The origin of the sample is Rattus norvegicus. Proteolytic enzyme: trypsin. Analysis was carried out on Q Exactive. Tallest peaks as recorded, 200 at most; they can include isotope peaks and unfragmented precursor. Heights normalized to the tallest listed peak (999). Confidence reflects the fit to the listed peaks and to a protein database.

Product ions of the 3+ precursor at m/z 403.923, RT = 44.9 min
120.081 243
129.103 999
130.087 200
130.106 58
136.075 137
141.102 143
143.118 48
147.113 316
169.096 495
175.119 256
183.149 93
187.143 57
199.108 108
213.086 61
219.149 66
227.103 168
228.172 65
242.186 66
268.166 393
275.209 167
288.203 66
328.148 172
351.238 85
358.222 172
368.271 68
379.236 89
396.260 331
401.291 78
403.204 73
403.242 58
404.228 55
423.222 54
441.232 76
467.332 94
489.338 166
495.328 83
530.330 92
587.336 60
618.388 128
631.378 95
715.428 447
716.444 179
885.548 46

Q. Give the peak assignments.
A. y1+ +K 147.113; y2+ +K 275.209; y4+ +TL 489.338; y5+ +E 618.388; y6+ +P 715.428; y6++ 358.222; y8+ +AV 885.548; b2+ +KV 228.172; b4+ +PA 396.260; b5+ +V 495.328; y1-H2O+ 129.103; y1-NH3+ 130.087; b4-NH3+ 379.236; a5+ 467.332; int VPA 268.166; int PETL 441.232; y1-H2O+ iso1 130.106

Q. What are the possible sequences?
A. KVPAVPETLKK (99%)